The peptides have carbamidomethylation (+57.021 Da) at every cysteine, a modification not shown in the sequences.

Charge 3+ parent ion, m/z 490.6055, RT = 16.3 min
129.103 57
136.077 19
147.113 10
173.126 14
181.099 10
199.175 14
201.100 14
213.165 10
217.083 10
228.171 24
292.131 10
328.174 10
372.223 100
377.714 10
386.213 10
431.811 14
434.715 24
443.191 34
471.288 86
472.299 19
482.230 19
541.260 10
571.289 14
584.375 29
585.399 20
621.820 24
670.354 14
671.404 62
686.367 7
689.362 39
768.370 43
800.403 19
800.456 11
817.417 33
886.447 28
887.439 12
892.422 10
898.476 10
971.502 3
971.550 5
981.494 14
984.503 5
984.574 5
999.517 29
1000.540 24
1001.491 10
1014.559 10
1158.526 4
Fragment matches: 129.103 y1-H2O, 147.113 y1, 217.083 internal ES, 228.171 b2, 372.223 y4, 434.715 b8-H2O^2, 471.288 y5, 584.375 y6, 621.820 y12^2, 670.354 b6, 671.404 y7, 800.456 y8, 886.447 b8, 981.494 b9-H2O, 999.517 b9, 1014.559 y10
Putative peptide: VKPMVDESIVPGAK
Probability correct: 0.98
Close rivals: nothing close
Modified residues: none
Monoisotopic mass: 1468.7960 Da
Error: -0.9 ppm
Matched intensity: 53%
Bond coverage: 8 of 13
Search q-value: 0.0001
Neutral mass: 1468.795 Da
Residues the ladder does not order: V1-K2, P3-M4, V5-D6, P11-A13

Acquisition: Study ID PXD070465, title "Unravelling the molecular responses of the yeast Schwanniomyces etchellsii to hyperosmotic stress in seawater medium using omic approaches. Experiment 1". The digestion used trypsin. Which instrument? TripleTOF 6600+.